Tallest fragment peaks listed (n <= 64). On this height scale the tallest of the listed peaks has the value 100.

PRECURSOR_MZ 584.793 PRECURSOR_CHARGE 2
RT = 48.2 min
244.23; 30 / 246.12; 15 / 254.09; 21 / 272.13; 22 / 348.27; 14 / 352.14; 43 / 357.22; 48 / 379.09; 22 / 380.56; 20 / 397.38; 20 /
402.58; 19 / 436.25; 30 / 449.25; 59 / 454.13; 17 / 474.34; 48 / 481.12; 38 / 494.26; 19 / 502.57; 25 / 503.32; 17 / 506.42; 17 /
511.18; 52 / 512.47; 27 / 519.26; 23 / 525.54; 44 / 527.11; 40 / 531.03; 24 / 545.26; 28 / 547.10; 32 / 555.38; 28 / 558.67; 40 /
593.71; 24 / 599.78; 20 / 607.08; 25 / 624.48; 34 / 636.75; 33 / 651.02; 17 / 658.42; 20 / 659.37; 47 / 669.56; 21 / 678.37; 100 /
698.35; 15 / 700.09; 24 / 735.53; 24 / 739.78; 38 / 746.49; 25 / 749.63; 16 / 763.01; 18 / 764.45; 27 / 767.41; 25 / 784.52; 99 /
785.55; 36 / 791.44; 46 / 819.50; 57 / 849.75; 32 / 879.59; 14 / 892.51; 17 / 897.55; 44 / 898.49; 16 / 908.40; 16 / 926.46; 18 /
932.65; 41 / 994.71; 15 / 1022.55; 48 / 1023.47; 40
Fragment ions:
244.23 a2
254.09 b2-H2O
272.13 b2
357.22 a3
397.38 y3
449.25 y7²⁺
506.42 y8²⁺
511.18 y4
545.26 b4
624.48 y5
658.42 b5
767.41 y6-NH3
784.52 y6
785.55 y6 isotope
897.55 y7
898.49 y7 isotope
1022.55 b8
1023.47 b8 isotope
Best match: (fo)-ENLC(cam)LNLHK (80%) or another sequence or form (20%)

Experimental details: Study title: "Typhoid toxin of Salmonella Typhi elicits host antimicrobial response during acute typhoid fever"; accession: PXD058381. Taxon: Homo sapiens. Sample details: material: blood plasma, immunodepleted of 14 abundant proteins. The proteins were cleaved with trypsin. The mass spectrometer used was LTQ Orbitrap Elite, with CID as the fragmentation method. Low-resolution MS/MS; allow 0.5 m/z on fragment masses.